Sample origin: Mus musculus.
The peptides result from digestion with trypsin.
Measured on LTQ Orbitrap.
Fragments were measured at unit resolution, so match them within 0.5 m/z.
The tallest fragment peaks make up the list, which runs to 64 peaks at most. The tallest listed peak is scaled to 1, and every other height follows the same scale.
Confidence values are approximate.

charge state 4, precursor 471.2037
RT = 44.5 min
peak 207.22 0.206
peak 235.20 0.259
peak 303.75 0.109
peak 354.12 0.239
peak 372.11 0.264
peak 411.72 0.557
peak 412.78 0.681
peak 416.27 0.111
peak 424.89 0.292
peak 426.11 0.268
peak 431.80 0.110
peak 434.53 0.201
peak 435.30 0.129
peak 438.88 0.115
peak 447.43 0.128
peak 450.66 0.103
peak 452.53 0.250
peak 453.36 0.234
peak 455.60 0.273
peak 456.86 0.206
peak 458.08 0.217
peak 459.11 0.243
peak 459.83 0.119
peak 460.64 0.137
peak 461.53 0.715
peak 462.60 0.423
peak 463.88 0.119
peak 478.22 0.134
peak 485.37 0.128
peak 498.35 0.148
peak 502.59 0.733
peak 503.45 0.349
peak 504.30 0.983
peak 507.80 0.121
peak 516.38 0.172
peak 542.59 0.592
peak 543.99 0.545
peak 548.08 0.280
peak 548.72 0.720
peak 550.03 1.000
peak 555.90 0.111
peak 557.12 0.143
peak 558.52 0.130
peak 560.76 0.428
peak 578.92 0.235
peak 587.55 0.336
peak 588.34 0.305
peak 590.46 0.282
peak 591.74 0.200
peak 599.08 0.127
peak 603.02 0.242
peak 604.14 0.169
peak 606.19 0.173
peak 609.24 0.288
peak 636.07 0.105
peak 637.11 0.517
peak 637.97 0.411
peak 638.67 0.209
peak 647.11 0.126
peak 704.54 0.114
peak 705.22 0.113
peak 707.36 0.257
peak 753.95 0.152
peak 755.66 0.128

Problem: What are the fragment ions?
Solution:
y3 478.22
y4 609.24
y7(2+) 485.37
y9(2+) 638.67
y10(2+) 707.36
y11(3+) 504.30
b3 372.11
b5 606.19
b5(2+) 303.75
b8(2+) 507.80
b9(2+) 587.55
b10(2+) 637.11
b3-H2O 354.12
b2 or b4(2+) 235.20

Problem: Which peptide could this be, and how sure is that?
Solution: AYHPHC[+57.0215]FTC[+57.0215]VMC[+57.0215]HR[+6.0201]
Reliability: secure

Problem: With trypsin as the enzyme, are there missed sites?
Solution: None.

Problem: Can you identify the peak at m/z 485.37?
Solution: m/z: 485.37 | Ion: y7(2+) | Description: the last 7 residues (TCVMCHR), charge 2+

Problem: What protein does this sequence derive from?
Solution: Lipoma-preferred partner homolog (Lpp, Q8BFW7), residues 495 to 508.